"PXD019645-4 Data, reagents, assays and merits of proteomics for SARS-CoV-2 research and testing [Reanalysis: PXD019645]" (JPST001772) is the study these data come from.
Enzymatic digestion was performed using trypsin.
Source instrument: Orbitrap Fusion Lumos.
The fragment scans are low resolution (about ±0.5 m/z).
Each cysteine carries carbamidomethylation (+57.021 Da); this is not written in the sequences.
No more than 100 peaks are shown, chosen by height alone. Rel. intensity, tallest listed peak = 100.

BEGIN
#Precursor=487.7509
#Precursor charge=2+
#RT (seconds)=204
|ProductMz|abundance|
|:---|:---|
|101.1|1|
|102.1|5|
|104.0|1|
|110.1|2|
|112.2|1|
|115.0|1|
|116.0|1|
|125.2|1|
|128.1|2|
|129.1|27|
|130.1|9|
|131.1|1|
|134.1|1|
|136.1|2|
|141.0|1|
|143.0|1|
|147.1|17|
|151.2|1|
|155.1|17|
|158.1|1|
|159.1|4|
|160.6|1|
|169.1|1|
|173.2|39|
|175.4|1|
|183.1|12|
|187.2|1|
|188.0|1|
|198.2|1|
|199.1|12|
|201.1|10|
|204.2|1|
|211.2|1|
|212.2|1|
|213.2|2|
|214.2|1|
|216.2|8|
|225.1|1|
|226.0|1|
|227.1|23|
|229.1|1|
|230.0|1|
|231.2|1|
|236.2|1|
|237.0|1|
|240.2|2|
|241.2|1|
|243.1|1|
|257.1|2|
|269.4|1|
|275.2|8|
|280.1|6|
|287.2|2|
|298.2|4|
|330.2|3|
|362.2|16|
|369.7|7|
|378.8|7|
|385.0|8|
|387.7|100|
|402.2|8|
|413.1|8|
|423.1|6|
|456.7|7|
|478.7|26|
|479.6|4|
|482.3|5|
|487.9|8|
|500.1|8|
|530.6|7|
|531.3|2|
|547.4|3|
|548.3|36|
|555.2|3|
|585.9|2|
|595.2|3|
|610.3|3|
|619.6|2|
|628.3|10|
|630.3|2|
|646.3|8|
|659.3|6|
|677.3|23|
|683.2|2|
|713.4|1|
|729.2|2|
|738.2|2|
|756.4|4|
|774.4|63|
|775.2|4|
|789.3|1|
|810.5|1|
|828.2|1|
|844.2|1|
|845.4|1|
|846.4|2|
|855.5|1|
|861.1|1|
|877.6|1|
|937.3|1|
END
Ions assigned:
y1	147.1
y2	275.2
y3	362.2
y4	548.3
y5	677.3
y6	774.4
y6++	387.7
y7++	423.1
b2	201.1
b3	298.2
y1-H2O	129.1
y2-H2O	257.1
y4-NH3	531.3
y5-H2O	659.3
y5-H2O++	330.2
y6-H2O	756.4
b2-H2O	183.1
b3-H2O	280.1
b5-H2O	595.2
a1	102.1
a2	173.2
parent-H2O++	478.7
W immonium	159.1
y6 isotope	775.2
Putative IDs:
1. EAPEWSKK [secure]
Mods: none; Error: +0.4 ppm; Intensity explained: 64%; Bond coverage: 7 of 7; Precursor neutral mass: 973.487 Da; Residues the ladder does not order: none